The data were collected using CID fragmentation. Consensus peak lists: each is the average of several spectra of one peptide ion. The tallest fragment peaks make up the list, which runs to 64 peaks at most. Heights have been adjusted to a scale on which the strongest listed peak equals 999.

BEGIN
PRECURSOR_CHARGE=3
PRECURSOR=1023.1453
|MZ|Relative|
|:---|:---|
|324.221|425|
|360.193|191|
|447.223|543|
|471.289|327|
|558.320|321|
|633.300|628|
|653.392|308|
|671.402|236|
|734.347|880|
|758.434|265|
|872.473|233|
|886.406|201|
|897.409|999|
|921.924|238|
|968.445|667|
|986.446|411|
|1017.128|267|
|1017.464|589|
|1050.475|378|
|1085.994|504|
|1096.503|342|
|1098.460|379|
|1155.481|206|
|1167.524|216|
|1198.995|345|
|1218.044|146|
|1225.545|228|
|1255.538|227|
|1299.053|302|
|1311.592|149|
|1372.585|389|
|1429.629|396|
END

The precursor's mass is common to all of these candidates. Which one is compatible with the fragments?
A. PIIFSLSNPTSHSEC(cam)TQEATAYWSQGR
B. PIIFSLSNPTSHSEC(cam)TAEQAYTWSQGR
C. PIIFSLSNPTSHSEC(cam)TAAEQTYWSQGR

Best fit: B
Matched b and y ions by option: 19 for A, 27 for B and 21 for C.

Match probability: 99%
Matched peaks:
* 324.221 = b3
* 360.193 = y3
* 447.223 = y4
* 471.289 = b4
* 558.320 = b5
* 633.300 = y5
* 653.392 = b6-18
* 671.402 = b6
* 734.347 = y6
* 758.434 = b7
* 872.473 = b8
* 886.406 = b16^2
* 897.409 = y7
* 921.924 = b17^2
* 968.445 = y8
* 986.446 = b18^2
* 1017.128 = p-18^3
* 1017.464 = p-17^3
* 1050.475 = b19^2
* 1085.994 = b20^2
* 1096.503 = y9
* 1098.460 = y19^2
* 1155.481 = y20^2
* 1167.524 = b21^2
* 1198.995 = y21^2
* 1218.044 = b22^2
* 1225.545 = y10
* 1255.538 = y22^2
* 1299.053 = y23^2
* 1372.585 = y24^2